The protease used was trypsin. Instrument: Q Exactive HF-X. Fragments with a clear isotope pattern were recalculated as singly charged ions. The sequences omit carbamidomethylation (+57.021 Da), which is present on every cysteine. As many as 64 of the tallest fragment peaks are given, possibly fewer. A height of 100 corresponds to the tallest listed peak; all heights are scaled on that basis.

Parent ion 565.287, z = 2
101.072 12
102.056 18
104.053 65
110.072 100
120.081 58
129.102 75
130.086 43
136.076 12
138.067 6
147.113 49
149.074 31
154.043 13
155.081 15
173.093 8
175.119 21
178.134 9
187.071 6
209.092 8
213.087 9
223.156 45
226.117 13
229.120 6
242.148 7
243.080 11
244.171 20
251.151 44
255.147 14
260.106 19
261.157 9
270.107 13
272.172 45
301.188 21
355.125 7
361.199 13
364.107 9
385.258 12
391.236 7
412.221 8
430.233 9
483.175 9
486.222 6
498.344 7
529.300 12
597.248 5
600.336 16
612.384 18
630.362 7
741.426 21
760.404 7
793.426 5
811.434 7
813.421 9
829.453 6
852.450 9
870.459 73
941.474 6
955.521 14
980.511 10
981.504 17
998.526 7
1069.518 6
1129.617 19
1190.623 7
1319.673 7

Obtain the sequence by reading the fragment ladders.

The neutral mass is 1128.559 Da for the 2+ precursor at m/z 565.287.

From a start of water plus a proton (19.018), the y ions read from the C-terminal end:
y1 175.119: +156.101 = R
y2 272.172: +97.053 = P
y3 385.258: +113.086 = L/I
y4 498.344: +113.086 = L/I
y5 612.384: +114.040 = N
y6 741.426: +129.042 = E
y7 870.459: +129.033 = E
y8 998.526: +128.067 = Q
What remains between the final y ion and the whole peptide (MH+)? 131.04 = M

The peptide comes out as MQEENLIPR, calculated mass 1128.560 Da. These steps cannot tell L from I.

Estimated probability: 99%
Fragment matches:
* 175.119 = y1+ +R
* 272.172 = y2+ +P
* 385.258 = y3+ +I
* 498.344 = y4+ +L
* 612.384 = y5+ +N
* 741.426 = y6+ +E
* 870.459 = y7+ +E
* 998.526 = y8+ +Q
* 260.106 = b2+ +MQ
* 255.147 = y2-NH3+
* 852.450 = y7-H2O+
* 980.511 = y8-H2O+
* 981.504 = y8-NH3+
* 243.080 = b2-NH3+
* 486.222 = int EENL
* 101.072 = Q immonium
* 102.056 = E immonium
* 104.053 = M immonium